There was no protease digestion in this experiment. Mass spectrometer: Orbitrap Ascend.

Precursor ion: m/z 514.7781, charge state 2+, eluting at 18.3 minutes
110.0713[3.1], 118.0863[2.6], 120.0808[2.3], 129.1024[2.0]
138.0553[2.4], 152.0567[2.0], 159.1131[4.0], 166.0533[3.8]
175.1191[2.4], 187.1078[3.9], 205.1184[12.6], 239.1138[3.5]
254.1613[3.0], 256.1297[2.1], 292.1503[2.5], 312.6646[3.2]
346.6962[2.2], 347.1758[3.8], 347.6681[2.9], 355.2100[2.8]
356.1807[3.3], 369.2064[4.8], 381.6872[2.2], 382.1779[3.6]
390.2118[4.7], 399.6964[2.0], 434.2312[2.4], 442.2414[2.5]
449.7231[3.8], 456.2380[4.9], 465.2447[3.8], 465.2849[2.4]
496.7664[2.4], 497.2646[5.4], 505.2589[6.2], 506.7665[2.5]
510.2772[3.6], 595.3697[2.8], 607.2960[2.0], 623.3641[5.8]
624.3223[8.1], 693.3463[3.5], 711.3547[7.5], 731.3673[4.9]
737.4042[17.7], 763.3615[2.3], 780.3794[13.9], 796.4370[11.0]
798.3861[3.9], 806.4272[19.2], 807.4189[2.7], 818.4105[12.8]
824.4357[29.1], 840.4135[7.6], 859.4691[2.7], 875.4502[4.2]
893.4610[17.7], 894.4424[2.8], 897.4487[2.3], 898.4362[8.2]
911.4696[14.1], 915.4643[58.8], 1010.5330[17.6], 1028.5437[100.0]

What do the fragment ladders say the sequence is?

Neutral mass 1027.542 Da (precursor m/z 514.7781, 2+).

y series | from C-terminus | start H2O + H+ (19.018):
y1 118.0863: +99.0685 = V
y2 205.1184: +87.0321 = S
y3 292.1503: +87.0319 = S
y 818.4105: +526.2602 = residues not identified by this step
y 915.4643: +97.0538 = P
Beyond the last y ion, up to the whole peptide (MH+): 113.08 = L/I

For the b series, read from the N-terminus and start from a proton (1.007):
b 623.3641: +622.3568 = residues not identified by this step
b 737.4042: +114.0401 = N
b 824.4357: +87.0315 = S
b 911.4696: +87.0339 = S
Going from the last b ion to the whole peptide (MH+ minus water): 99.07 = V

Joining the ladders at b 623.3641 and y 818.4105: 412.22 = residues not identified by this step

That gives LP<gap 412.22>NSSV; these steps do not settle the rest. Each L may be isoleucine.

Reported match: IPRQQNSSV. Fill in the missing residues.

RQQ accounts for the 412.22 gap (calc. 412.218).
The whole peptide comes to 1027.541 Da, against 1027.542 measured.

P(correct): 0.99
Fragment ions:
m/z 1028.54: precursor
m/z 915.46: y8
m/z 824.44: b7
m/z 806.43: b7-H2O
m/z 737.40: b6
m/z 893.46: b8-H2O
m/z 911.47: b8
m/z 818.41: y7
m/z 205.12: y2
m/z 796.44: a7
m/z 898.44: y8-NH3
m/z 624.32: PRQQN internal
m/z 711.35: PRQQNS internal
m/z 623.36: b5
m/z 456.24: b8^2
m/z 369.21: b6^2
m/z 187.11: y2-H2O
m/z 449.72: y8-NH3^2
m/z 510.28: PRQQ internal
m/z 254.16: PR internal
m/z 894.44: b8-NH3
m/z 595.37: a5
m/z 118.09: y1
m/z 292.15: y3
m/z 897.45: y8-H2O